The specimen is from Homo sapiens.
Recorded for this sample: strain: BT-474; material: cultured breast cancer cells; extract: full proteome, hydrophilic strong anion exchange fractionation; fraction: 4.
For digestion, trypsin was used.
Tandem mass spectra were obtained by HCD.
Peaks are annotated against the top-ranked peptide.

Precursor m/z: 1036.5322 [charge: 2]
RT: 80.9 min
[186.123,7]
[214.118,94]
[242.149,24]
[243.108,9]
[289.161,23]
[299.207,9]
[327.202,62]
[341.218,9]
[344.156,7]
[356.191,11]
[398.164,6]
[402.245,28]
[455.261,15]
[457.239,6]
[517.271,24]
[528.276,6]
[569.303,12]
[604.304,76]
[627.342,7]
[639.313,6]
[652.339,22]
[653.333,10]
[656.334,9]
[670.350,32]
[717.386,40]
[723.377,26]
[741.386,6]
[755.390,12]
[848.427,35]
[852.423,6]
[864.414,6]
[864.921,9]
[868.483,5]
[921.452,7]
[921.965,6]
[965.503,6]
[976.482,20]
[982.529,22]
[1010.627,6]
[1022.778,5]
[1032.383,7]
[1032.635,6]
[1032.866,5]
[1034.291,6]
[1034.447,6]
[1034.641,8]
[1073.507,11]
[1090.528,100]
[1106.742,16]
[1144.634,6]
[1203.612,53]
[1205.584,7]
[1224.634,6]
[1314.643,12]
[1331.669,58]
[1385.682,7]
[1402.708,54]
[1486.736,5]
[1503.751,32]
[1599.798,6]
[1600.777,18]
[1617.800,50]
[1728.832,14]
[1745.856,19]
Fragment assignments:
1090.53	y9+
214.12	b2+
604.30	y5+
327.20	b3+
1331.67	y11+
1402.71	y12+
1203.61	y10+
1617.80	y14+
717.39	y6+
848.43	y7+
670.35	b6+
1503.75	y13+
402.25	y3+
723.38	b7-H2O+
517.27	y4+
242.15	int. LQ
289.16	y2+
982.53	b9+
652.34	b6-H2O+
976.48	y8+
1745.86	y15+
1600.78	y14-NH3+
455.26	b4+
1728.83	y15-NH3+
569.30	b5+
1314.64	y11-NH3+
1073.51	y9-NH3+
356.19	int. LQN
243.11	int. QN
299.21	a3+
864.92	y15-NH3++
341.22	int. VLQ
186.12	a2+
1385.68	y12-NH3+
344.16	int. QNT
921.45	y16-NH3++
1224.63	b11+
741.39	b7+
1599.80	y14-H2O+
965.50	b9-NH3+
852.42	b8-NH3+
457.24	int. LQNT
1486.74	y13-NH3+
Candidate sequences:
1. (carb)-AVLQNTAQINQMLSDLNR [confident, 99%]
Formula: C85H146N28O30S
Calculated monoisotopic mass: 2071.0480 Da
Mass error: +0.9 ppm
Species: Homo sapiens